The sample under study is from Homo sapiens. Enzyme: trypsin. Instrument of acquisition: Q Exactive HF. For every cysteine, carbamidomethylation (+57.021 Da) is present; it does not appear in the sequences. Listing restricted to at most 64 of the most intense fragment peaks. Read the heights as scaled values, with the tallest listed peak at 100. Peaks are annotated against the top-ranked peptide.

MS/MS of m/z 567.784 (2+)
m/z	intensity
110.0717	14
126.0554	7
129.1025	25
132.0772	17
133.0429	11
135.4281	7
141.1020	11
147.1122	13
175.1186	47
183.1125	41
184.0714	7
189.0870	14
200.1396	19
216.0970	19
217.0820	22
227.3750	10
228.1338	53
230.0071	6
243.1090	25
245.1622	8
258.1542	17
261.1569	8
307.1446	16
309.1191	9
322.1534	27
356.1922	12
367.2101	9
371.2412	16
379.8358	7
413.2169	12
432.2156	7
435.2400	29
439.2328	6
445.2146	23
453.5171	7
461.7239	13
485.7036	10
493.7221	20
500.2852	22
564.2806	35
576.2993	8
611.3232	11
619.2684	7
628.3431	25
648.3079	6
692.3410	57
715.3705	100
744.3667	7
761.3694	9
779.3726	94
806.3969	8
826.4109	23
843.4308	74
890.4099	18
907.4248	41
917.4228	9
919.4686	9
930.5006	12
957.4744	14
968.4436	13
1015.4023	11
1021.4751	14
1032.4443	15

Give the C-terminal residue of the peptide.
That is arginine (R).

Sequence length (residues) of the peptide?
It contains 9 residues.

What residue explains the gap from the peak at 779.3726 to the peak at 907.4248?
The gap is 128.0522, which matches glutamine (Q), residue mass 128.0586.

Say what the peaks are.
y1 +R: 175.1186
y2 +M(ox): 322.1534
y3 +I: 435.2400
y4 +E: 564.2806
y5 +Q: 692.3410
y6 +S: 779.3726
y7 +Q: 907.4248
y8 +N: 1021.4751
b2 +LN: 228.1338
b3 +Q: 356.1922
y2-CH4SO: 258.1542
y3-CH4SO: 371.2412
y4-CH4SO: 500.2852
y5-CH4SO: 628.3431
y6-CH4SO: 715.3705
y6-H2O: 761.3694
y7-CH4SO: 843.4308
y7-NH3: 890.4099
y7-H2O 2+: 445.2146
y8-CH4SO: 957.4744
a2: 200.1396

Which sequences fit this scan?
LNQSQEIM(ox)R
Estimated confidence: high
Other possibilities: none found

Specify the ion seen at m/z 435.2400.
The ion y3 gives the peak at m/z 435.2400; it corresponds to the last 3 residues (IMR), charge 1+.

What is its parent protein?
V-type proton ATPase 116 kDa subunit a 2 (ATP6V0A2, Q9Y487), residues 437 to 445.

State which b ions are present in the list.
b2 and b3.